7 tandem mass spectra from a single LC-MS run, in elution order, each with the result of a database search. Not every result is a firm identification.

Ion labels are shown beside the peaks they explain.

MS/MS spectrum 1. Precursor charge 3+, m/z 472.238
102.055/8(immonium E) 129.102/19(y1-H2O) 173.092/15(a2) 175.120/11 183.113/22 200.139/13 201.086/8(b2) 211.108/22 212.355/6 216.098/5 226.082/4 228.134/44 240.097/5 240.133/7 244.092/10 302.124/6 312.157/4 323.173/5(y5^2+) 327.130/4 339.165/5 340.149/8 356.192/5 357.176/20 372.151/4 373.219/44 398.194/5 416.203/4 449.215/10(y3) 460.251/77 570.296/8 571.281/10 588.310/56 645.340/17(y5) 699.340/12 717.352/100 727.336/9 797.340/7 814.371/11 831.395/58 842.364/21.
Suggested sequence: AEEKPSQPVC(+71.04)QK
Posterior probability: 0.40

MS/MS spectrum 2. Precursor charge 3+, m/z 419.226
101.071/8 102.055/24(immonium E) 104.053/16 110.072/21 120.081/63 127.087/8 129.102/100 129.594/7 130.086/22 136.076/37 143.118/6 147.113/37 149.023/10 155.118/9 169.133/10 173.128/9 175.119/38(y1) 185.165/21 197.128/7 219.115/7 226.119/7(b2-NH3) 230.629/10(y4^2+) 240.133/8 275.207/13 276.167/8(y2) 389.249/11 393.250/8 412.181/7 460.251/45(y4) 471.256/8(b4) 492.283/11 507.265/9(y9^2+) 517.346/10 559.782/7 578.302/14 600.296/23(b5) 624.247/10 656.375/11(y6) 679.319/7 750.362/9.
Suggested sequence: KNN(+0.98)LEPVPSTR
Posterior probability: 0.75
Lower-ranked matches: KN(+0.98)NLEPVPSTR (confidence 0.20)
Positional isomers that this scan does not fully resolve.
Protein match: Villin-1 (Vil1, Q62468); Protein's organism: Mus musculus

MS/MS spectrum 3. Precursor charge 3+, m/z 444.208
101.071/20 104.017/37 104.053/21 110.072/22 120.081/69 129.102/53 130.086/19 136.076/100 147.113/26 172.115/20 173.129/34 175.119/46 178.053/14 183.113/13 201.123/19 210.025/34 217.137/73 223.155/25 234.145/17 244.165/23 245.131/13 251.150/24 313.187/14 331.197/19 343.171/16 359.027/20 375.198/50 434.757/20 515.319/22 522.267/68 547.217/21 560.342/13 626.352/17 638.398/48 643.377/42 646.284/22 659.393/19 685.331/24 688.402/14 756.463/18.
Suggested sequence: no confident match

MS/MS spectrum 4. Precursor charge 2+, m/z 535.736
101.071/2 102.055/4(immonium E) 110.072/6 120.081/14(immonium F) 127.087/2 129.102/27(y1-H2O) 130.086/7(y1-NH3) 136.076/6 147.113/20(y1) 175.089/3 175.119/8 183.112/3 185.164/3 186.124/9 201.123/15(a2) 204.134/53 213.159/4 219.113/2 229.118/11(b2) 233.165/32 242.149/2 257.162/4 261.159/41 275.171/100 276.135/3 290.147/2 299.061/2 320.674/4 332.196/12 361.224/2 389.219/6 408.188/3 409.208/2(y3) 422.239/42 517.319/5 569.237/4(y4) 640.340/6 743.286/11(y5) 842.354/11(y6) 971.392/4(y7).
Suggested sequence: VEVC(+71.04)C(+57.02)FDK
Posterior probability: 0.90
Modifications: propionamide on C4 and carbamidomethylation on C5; Molecular formula: C45H71N11O15S2

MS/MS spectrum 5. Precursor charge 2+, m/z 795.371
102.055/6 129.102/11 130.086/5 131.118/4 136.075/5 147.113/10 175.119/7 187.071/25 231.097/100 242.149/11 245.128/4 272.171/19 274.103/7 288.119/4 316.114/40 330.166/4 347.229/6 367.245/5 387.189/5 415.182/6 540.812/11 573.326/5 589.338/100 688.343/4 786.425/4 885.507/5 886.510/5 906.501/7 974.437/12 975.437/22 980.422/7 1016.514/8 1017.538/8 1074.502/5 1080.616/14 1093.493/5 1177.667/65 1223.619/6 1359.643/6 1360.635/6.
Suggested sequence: no peptide assigned

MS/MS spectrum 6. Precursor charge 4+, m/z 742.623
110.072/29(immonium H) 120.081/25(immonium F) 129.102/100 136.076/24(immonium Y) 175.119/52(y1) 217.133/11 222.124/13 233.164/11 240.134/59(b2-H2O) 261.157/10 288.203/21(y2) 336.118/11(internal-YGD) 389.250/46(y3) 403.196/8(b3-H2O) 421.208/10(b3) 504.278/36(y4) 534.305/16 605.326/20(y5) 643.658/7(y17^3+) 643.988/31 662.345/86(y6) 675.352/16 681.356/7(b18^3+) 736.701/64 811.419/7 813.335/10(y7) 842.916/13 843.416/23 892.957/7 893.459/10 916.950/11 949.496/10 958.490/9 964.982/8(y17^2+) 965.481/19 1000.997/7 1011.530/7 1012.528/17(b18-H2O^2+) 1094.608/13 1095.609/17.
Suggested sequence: EKYGDVFTVHLGPRPVVM(+15.99)LC(+47.98)GTDTIR
Posterior probability: 0.35

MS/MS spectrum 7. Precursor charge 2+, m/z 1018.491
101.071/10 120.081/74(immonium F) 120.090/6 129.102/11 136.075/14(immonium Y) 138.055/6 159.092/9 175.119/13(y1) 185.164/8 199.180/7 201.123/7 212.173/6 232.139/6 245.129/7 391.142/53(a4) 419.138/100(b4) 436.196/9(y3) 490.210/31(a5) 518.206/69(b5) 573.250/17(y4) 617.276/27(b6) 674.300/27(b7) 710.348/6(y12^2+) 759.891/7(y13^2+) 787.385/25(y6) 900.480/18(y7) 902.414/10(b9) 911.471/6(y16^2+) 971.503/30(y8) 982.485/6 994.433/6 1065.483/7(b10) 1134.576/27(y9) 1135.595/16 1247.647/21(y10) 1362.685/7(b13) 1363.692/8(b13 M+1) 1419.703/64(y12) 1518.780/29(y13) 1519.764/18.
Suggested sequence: C(+39.99)AGFVVGDLYALLTHTC(+57.02)R
Posterior probability: 0.75

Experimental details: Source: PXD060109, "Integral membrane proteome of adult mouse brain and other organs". Organism: Mus musculus. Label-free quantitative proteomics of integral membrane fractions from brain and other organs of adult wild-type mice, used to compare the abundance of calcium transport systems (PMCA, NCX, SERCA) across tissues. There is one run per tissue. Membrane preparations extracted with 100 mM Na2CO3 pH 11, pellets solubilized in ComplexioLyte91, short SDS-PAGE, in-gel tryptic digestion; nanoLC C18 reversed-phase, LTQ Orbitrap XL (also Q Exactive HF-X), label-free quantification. Protein cleavage by trypsin.